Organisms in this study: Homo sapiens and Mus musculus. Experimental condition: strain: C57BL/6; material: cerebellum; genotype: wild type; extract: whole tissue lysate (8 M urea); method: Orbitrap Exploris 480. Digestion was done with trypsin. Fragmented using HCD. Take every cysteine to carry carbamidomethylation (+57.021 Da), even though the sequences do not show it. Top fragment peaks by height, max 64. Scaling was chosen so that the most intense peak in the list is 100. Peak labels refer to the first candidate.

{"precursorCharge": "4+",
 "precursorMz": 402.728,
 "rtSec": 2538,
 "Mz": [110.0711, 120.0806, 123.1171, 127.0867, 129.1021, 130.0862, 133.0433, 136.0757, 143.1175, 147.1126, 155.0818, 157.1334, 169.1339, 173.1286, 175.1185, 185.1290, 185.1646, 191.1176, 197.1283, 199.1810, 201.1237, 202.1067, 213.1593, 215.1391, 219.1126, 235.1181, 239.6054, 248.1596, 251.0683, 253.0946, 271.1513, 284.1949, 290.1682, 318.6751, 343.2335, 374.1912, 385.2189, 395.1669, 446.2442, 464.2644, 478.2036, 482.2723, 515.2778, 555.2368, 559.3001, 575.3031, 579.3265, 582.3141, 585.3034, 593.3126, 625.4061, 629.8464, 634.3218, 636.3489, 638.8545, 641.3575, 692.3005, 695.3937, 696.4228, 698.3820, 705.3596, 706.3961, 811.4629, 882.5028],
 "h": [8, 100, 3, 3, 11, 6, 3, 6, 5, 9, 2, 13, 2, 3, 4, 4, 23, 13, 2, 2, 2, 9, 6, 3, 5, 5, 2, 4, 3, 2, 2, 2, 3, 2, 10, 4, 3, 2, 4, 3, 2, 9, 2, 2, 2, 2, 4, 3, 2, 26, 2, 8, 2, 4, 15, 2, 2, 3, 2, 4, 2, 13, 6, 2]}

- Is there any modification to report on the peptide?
  None to report.

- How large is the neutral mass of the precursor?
  It comes to 1606.883 Da, via (m/z − 1.00728) × 4.

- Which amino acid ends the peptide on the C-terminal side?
  K (lysine).

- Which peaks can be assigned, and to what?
  147.11 [y1] | 248.16 [y2] | 385.22 [y3] | 482.27 [y4] | 579.33 [y5] | 290.17 [y5^2] | 636.35 [y6] | 318.68 [y6^2] | 582.31 [y10^2] | 638.85 [y11^2] | 695.39 [y12^2] | 219.11 [b2] | 129.10 [y1-H2O] | 130.09 [y1-NH3] | 464.26 [y4-H2O] | 374.19 [y7-H2O^2] | 629.85 [y11-H2O^2] | 191.12 [a2] | 127.09 [int. GP-CO] | 155.08 [int. GP] | 157.13 [int. AL-CO] | 185.13 [int. AL] | 235.12 [int. PH] | 110.07 [Imm-H] | 120.08 [Imm-F]

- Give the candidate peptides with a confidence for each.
  1) FALLRLEEGPPHTK 99%